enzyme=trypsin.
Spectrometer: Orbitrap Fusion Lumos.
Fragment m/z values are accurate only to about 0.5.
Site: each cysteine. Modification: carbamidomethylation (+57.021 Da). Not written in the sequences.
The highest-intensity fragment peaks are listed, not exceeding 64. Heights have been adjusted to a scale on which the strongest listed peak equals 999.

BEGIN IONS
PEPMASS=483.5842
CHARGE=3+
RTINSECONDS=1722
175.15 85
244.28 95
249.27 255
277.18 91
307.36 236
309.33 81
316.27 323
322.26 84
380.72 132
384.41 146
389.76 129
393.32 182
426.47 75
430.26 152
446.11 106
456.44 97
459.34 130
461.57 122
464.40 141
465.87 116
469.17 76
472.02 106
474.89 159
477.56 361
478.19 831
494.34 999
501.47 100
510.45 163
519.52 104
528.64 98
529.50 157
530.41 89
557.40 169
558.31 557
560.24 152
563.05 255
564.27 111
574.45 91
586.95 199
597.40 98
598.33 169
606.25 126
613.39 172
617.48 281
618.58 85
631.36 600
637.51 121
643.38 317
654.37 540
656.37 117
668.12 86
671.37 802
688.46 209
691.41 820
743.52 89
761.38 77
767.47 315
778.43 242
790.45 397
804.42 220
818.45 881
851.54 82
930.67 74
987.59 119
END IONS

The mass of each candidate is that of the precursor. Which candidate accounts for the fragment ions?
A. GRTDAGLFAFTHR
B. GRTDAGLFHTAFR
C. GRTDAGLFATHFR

Option B. Count of matched b and y ions: 16 for A, 21 for B and 19 for C.

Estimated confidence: 0.99
What each peak is:
y1	175.15
y5^2+	316.27
y2	322.26
y6^2+	389.76
y3	393.32
b4	430.26
b9-H2O^2+	469.17
y8^2+	474.89
y4	494.34
y9^2+	510.45
b6	558.31
y5-H2O	613.39
y5	631.36
b7	671.37
y6-NH3	761.38
y6	778.43
b8	818.45
y8-H2O	930.67